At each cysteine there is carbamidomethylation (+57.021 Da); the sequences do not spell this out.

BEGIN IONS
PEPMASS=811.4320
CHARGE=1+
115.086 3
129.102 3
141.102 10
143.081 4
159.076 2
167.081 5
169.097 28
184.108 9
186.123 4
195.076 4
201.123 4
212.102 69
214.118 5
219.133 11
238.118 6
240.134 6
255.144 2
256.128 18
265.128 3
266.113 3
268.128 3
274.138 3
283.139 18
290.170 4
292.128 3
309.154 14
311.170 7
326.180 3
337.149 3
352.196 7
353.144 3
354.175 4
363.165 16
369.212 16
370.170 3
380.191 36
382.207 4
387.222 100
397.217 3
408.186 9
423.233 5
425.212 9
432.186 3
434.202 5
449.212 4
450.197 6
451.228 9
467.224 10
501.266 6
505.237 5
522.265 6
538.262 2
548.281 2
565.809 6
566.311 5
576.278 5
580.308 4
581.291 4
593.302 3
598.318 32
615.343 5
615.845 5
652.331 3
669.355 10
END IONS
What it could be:
1. AAAPNPASL (firm, 99%)
Modified residues: none | Error: +1.4 ppm | Explained intensity: 80% | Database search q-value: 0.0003 | Source protein: Protein AF-17 (MLLT6, P55198) | Position in protein: 906-914
Marked peaks: 115.086 [a2] | 141.102 [int(AP-CO)] | 143.081 [b2] | 159.076 [int(AS)] | 169.097 [int(AP)] | 184.108 [int(PN-CO)] | 186.123 [a3] | 201.123 [y2-H2O] | 212.102 [int(PN)] | 214.118 [b3] | 219.133 [y2] | 238.118 [int(PAS-H2O)] | 240.134 [int(AAP)] | 256.128 [int(PAS)] | 283.139 [int(APN)] | 290.170 [y3] | 309.154 [int(PNP)] | 311.170 [b4] | 354.175 [int(AAPN)] | 369.212 [y4-H2O] | 370.170 [int(NPAS)] | 380.191 [int(APNP)] | 387.222 [y4] | 397.217 [a5] | 408.186 [b5-NH3] | 425.212 [b5] | 467.224 [int(PNPAS)] | 501.266 [y5] | 505.237 [b6-NH3] | 522.265 [b6] | 576.278 [b7-NH3] | 580.308 [y6-H2O] | 581.291 [y6-NH3] | 593.302 [b7] | 598.318 [y6] | 652.331 [y7-NH3] | 669.355 [y7]

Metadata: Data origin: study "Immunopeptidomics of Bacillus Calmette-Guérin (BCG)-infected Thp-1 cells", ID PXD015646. Recorded for this sample: organism: Homo sapiens infected with Mycobacterium bovis BCG; strain: THP-1; material: macrophage-like cells (PMA-differentiated); treatment: infection with BCG-GFP; extract: HLA class I-bound peptides (W6/32 immunoprecipitation); fraction: pooled odd HPLC fractions. No digest: the peptides were measured without adding a protease. Acquisition instrument: Orbitrap Fusion Lumos.